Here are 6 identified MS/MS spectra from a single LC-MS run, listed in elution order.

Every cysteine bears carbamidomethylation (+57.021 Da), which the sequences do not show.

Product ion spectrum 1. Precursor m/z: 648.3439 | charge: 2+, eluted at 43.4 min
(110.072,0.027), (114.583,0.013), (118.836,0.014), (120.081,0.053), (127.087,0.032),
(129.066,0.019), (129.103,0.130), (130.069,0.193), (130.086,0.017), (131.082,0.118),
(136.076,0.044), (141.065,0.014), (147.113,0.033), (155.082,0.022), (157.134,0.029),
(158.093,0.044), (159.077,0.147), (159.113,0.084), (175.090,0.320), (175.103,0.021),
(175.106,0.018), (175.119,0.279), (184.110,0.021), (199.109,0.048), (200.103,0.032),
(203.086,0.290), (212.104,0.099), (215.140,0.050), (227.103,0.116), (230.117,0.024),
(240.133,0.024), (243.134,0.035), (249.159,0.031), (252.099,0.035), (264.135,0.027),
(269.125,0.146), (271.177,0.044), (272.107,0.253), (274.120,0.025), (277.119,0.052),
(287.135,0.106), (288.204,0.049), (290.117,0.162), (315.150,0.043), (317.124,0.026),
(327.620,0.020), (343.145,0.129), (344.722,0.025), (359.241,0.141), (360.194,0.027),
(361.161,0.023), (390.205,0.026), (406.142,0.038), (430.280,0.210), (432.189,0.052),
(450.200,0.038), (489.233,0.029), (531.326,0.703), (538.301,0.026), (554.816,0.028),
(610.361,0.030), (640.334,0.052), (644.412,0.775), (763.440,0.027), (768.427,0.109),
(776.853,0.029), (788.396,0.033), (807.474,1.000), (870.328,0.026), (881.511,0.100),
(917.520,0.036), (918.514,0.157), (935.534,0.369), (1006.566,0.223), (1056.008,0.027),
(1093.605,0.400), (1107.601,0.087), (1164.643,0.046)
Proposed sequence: MASAQYITAALR (99%)
Theoretical neutral mass: 1294.6704 Da
Peaks accounted for: 131.082 [internal-AS-CO] | 136.076 [imm Y] | 141.065 [internal-AS-H2O] | 158.093 [y1-NH3] | 159.077 [internal-AS] | 175.090 [a2] | 175.119 [y1] | 200.103 [internal-AQ] | 203.086 [b2] | 215.140 [internal-IT] | 269.125 [internal-SAQ-H2O] | 271.177 [y2-NH3] | 272.107 [b3-H2O] | 287.135 [internal-SAQ] | 288.204 [y2] | 290.117 [b3] | 343.145 [b4-H2O] | 359.241 [y3] | 430.280 [y4] | 450.200 [internal-SAQY] | 531.326 [y5] | 538.301 [y10-H2O++] | 644.412 [y6] | 807.474 [y7] | 917.520 [y8-H2O] | 918.514 [y8-NH3] | 935.534 [y8] | 1006.566 [y9] | 1093.605 [y10] | 1164.643 [y11]

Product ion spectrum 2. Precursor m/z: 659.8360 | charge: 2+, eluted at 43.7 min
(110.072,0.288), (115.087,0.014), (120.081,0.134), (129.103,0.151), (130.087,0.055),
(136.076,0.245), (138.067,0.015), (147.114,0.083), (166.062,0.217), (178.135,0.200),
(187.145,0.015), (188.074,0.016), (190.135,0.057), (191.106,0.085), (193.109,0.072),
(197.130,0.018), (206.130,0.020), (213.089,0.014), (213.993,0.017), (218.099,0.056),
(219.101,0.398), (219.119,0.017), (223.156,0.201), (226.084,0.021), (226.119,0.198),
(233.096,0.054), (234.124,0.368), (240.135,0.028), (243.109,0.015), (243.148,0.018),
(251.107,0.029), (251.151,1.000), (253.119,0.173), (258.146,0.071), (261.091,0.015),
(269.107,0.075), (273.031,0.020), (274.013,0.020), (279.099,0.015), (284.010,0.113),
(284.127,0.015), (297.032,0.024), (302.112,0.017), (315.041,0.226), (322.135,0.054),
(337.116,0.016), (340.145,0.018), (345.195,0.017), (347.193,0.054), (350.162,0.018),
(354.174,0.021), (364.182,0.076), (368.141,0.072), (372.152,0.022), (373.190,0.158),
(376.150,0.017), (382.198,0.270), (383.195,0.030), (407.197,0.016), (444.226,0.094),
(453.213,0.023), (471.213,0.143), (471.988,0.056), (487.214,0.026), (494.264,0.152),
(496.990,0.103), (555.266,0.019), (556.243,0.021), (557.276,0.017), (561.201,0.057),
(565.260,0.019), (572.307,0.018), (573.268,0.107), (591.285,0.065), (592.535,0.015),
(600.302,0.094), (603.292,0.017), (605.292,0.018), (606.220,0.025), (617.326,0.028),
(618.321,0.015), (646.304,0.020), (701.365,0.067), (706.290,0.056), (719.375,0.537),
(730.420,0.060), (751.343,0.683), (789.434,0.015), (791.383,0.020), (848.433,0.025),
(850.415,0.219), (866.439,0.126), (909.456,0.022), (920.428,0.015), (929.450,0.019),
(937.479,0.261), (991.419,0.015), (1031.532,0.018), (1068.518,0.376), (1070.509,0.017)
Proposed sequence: LHMAFPQFAEK (99%)
Theoretical neutral mass: 1317.6540 Da
Peaks accounted for: 110.072 [imm H] | 120.081 [imm F] | 129.103 [y1-H2O] | 130.087 [y1-NH3] | 147.114 [y1] | 223.156 [a2] | 226.119 [internal-PQ] | 251.151 [b2] | 258.146 [y2-H2O] | 269.107 [internal-HM] | 340.145 [internal-HMA] | 347.193 [y3] | 364.182 [b3-H2O] | 373.190 [internal-FPQ] | 382.198 [b3] | 444.226 [internal-AFPQ] | 487.214 [internal-HMAF] | 494.264 [y4] | 572.307 [a5] | 573.268 [internal-PQFAE] | 600.302 [b5] | 603.292 [y10++] | 605.292 [y5-NH3] | 701.365 [y6-H2O] | 719.375 [y6] | 848.433 [y7-H2O] | 866.439 [y7] | 937.479 [y8] | 1068.518 [y9]

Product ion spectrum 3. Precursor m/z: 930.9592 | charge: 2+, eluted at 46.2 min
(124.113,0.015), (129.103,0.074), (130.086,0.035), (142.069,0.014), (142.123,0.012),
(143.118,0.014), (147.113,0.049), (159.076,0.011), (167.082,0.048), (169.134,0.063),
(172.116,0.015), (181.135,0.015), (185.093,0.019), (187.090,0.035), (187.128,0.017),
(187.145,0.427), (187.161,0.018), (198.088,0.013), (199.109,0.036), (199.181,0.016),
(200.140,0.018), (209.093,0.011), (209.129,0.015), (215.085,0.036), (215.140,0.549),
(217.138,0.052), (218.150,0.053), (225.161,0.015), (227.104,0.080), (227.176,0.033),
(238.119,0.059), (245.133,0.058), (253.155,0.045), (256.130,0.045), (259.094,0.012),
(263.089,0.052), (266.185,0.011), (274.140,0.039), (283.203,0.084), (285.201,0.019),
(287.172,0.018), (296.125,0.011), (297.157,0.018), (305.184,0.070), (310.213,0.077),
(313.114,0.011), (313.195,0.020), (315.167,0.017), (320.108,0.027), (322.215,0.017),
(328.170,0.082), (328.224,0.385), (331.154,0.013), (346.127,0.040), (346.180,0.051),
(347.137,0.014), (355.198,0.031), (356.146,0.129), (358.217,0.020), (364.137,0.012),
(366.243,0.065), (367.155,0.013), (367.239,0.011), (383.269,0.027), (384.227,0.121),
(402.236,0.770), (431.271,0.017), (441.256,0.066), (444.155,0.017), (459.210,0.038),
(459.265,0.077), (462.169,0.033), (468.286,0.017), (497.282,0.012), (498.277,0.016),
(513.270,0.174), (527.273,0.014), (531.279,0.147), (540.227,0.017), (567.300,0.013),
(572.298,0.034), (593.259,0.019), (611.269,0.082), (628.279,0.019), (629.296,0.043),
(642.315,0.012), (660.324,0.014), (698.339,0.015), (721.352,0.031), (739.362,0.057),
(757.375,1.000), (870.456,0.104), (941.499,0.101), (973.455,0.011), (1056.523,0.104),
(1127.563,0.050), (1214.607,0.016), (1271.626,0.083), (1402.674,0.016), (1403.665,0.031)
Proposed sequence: TLLMMGSADALPEEPSAK (99%)
Theoretical neutral mass: 1859.9009 Da
Peaks accounted for: 129.103 [y1-H2O] | 130.086 [y1-NH3] | 147.113 [y1] | 159.076 [internal-SA] | 167.082 [internal-PS-H2O] | 185.093 [internal-PS] | 187.145 [a2] | 199.109 [internal-PE-CO] | 199.181 [internal-LL-CO] | 200.140 [y2-H2O] | 209.093 [internal-PE-H2O] | 215.140 [b2] | 217.138 [internal-LM-CO] | 218.150 [y2] | 227.104 [internal-PE] | 227.176 [internal-LL] | 238.119 [internal-PSA-H2O] | 245.133 [internal-LM] | 256.130 [internal-PSA] | 259.094 [internal-EE] | 263.089 [internal-MM] | 287.172 [y3-H2O] | 305.184 [y3] | 310.213 [b3-H2O] | 320.108 [internal-MMG] | 328.224 [b3] | 347.137 [internal-MGSA] | 356.146 [internal-PEE] | 358.217 [internal-LLM] | 384.227 [y4-H2O] | 402.236 [y4] | 431.271 [a4] | 441.256 [b4-H2O] | 459.265 [b4] | 513.270 [y5-H2O] | 531.279 [y5] | 572.298 [b5-H2O] | 611.269 [internal-PEEPSA] | 642.315 [y6-H2O] | 660.324 [y6] | 739.362 [y7-H2O] | 757.375 [y7] | 870.456 [y8] | 941.499 [y9] | 973.455 [b10-H2O] | 1056.523 [y10] | 1127.563 [y11] | 1271.626 [y13]

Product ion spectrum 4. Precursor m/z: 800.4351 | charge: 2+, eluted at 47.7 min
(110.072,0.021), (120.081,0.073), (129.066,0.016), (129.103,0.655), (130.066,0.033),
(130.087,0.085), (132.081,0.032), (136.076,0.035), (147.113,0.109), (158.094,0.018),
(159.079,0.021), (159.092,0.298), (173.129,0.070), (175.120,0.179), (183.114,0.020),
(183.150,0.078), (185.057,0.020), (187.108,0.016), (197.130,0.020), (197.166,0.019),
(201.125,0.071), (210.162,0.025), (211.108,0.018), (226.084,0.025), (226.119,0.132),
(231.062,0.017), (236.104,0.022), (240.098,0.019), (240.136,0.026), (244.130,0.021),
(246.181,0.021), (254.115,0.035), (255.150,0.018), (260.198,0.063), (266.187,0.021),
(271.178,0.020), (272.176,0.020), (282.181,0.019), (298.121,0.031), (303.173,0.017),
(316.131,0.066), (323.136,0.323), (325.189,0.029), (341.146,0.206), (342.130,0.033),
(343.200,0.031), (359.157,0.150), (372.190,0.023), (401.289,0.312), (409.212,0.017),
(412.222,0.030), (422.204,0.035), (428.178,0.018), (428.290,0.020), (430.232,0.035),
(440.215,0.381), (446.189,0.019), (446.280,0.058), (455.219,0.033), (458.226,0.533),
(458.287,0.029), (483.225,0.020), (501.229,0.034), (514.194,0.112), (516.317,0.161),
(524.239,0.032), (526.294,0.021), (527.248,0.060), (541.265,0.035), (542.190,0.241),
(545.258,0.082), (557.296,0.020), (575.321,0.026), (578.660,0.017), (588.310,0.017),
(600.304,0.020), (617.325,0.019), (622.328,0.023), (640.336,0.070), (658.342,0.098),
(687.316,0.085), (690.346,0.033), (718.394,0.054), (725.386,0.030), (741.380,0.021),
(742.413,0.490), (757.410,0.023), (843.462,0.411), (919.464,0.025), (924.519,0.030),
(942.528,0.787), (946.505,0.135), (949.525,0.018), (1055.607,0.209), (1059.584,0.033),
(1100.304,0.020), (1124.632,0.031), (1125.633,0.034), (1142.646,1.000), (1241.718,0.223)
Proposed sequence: DDKVSIVTPEDILR (99%)
Theoretical neutral mass: 1598.8516 Da
Peaks accounted for: 158.094 [y1-NH3] | 173.129 [internal-SI-CO] | 175.120 [y1] | 183.114 [internal-SI-H2O] | 187.108 [internal-VS] | 201.125 [internal-SI] | 231.062 [b2] | 244.130 [internal-DK] | 271.178 [y2-NH3] | 341.146 [b3-H2O] | 342.130 [b3-NH3] | 343.200 [internal-DKV] | 359.157 [b3] | 401.289 [y3] | 428.290 [internal-KVSI] | 430.232 [a4] | 440.215 [b4-H2O] | 455.219 [internal-PEDI] | 458.226 [b4] | 516.317 [y4] | 527.248 [b5-H2O] | 545.258 [b5] | 640.336 [b6-H2O] | 658.342 [b6] | 725.386 [y6-NH3] | 742.413 [y6] | 757.410 [b7] | 843.462 [y7] | 924.519 [y8-H2O] | 942.528 [y8] | 1055.607 [y9] | 1124.632 [y10-H2O] | 1125.633 [y10-H2O isotope] | 1142.646 [y10] | 1241.718 [y11]

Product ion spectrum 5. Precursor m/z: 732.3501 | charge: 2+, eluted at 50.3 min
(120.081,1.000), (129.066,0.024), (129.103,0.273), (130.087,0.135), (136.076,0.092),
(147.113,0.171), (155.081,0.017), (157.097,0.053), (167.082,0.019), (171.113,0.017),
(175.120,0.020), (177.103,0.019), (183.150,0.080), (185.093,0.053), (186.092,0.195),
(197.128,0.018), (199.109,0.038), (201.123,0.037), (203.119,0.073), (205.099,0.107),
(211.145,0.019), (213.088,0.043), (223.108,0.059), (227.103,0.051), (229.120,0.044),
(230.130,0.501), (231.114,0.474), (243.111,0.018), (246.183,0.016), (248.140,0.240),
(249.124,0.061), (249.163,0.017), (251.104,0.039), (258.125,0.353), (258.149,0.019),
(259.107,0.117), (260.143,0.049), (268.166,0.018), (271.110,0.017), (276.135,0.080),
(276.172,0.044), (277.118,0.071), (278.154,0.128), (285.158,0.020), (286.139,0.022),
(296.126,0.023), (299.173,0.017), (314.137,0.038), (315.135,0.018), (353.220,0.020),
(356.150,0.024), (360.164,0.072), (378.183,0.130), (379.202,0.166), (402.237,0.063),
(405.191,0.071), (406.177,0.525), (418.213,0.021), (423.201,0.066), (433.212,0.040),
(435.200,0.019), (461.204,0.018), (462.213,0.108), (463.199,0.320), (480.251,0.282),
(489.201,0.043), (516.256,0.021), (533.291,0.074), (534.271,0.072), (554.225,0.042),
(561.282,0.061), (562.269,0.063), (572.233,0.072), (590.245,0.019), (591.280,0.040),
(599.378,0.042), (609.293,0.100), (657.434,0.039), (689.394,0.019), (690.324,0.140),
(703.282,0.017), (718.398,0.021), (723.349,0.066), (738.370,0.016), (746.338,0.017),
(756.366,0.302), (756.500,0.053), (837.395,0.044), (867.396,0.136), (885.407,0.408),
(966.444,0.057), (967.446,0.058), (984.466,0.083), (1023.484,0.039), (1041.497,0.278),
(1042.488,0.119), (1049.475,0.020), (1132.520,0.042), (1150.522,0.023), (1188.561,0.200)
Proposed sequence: QFFGVEFETTMK (99%)
Theoretical neutral mass: 1462.6803 Da
Peaks accounted for: 120.081 [imm F] | 129.103 [y1-H2O] | 130.087 [y1-NH3] | 147.113 [y1] | 157.097 [internal-GV] | 177.103 [internal-FG-CO] | 201.123 [internal-VE-CO] | 205.099 [internal-FG] | 229.120 [internal-VE] | 248.140 [a2] | 249.124 [internal-EF-CO] | 258.125 [b2-H2O] | 259.107 [b2-NH3] | 260.143 [y2-H2O] | 276.135 [b2] | 277.118 [internal-EF] | 278.154 [y2] | 286.139 [internal-GVE] | 379.202 [y3] | 405.191 [b3-H2O] | 406.177 [b3-NH3] | 423.201 [b3] | 433.212 [internal-FGVE] | 462.213 [b4-H2O] | 463.199 [b4-NH3] | 480.251 [y4] | 561.282 [b5-H2O] | 562.269 [b5-NH3] | 591.280 [y5-H2O] | 609.293 [y5] | 690.324 [b6-H2O] | 723.349 [p-H2O++] | 756.366 [y6] | 837.395 [b7-H2O] | 867.396 [y7-H2O] | 885.407 [y7] | 966.444 [b8-H2O] | 967.446 [y8-NH3] | 984.466 [y8] | 1023.484 [y9-H2O] | 1041.497 [y9] | 1188.561 [y10]

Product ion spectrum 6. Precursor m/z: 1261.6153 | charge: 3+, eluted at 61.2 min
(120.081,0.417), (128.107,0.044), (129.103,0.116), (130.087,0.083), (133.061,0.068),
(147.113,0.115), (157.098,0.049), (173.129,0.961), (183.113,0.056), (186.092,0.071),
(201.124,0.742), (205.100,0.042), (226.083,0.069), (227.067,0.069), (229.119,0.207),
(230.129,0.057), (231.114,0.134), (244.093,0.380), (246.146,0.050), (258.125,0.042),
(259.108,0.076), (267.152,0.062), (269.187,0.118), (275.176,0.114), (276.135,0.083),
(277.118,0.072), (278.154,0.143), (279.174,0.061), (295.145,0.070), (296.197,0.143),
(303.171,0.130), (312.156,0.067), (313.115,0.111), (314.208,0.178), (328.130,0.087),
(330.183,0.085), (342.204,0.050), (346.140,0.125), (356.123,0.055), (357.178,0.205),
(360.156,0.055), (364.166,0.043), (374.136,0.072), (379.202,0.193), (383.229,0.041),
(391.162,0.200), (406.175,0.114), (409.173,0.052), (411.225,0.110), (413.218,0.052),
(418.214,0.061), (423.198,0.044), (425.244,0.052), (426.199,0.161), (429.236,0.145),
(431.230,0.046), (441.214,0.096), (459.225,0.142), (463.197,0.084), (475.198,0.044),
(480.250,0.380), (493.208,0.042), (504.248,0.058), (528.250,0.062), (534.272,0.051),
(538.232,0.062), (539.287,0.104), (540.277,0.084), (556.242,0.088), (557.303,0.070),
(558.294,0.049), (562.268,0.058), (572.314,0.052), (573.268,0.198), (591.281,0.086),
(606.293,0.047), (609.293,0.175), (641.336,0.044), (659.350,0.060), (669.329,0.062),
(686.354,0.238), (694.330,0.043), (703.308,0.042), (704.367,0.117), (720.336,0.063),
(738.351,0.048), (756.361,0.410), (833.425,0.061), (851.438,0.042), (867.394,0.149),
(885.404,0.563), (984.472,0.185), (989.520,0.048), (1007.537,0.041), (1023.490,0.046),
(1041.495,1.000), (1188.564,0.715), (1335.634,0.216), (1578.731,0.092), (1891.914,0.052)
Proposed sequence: SVKETDSSSASAATPSKKKSLIDQFFGVEFETTMK as its M+1 isotope (90%)
Theoretical neutral mass: 3780.8768 Da
Peaks accounted for: 120.081 [imm F] | 129.103 [y1-H2O] | 130.087 [y1-NH3] | 147.113 [y1] | 278.154 [y2] | 296.197 [internal-SLI-H2O] | 314.208 [internal-SLI] | 342.204 [internal-LID] | 357.178 [internal-IDQ] | 379.202 [y3] | 391.162 [internal-DQF] | 429.236 [internal-SLID] | 480.250 [y4] | 504.248 [internal-IDQF] | 538.232 [internal-DQFF] | 591.281 [y5-H2O] | 609.293 [y5] | 738.351 [y6-H2O] | 756.361 [y6] | 867.394 [y7-H2O] | 885.404 [y7] | 984.472 [y8] | 989.520 [b20++] | 1023.490 [y9-H2O] | 1041.495 [y9] | 1188.564 [y10] | 1335.634 [y11] | 1578.731 [y13] | 1891.914 [y16]

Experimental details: In terms of species, the sample is from Homo sapiens. Fragmentation type: HCD.